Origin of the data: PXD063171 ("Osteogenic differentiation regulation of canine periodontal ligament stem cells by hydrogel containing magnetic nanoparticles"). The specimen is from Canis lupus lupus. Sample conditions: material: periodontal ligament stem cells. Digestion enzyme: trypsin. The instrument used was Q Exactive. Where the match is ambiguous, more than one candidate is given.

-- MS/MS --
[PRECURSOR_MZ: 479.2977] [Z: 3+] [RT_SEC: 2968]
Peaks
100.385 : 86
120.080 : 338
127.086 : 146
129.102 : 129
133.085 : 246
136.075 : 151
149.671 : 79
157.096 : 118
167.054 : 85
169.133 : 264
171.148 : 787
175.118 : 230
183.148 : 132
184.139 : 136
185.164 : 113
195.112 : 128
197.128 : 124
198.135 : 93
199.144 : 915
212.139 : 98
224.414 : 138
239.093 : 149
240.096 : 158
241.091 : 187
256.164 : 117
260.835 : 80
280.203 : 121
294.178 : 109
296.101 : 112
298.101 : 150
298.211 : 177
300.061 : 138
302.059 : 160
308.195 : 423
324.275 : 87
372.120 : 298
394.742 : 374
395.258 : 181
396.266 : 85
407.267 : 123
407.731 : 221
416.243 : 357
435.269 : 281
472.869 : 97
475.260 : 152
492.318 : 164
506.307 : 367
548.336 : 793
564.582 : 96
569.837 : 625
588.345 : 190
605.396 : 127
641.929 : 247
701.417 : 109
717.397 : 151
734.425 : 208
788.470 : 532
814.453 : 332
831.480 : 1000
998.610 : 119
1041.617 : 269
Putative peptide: VVVPPLPGK[Carbamyl]AFLR (prob. 0.90)
Mods: carbamylation on K9; Mass error: +0.1 ppm; Backbone bonds with an ion: 9 of 12; Order not shown by the fragments: G8-K9, F11-L12
Fragment ions:
ion	m/z
y7	831.480
b2	199.144
a2	171.148
y10^2	569.837
internal-PPL	308.195
y4	506.307
y7^2	416.243
imm. F	120.080
y7-NH3	814.453
y3	435.269
y9	1041.617
internal-VP-CO	169.133
y1	175.118
y7-NH3^2	407.731
y6	734.425
b3	298.211
b5	492.318
y6-NH3	717.397
internal-PP	195.112
b6	605.396
internal-VP	197.128
internal-VPPL	407.267
b3-H2O	280.203
internal-VPP	294.178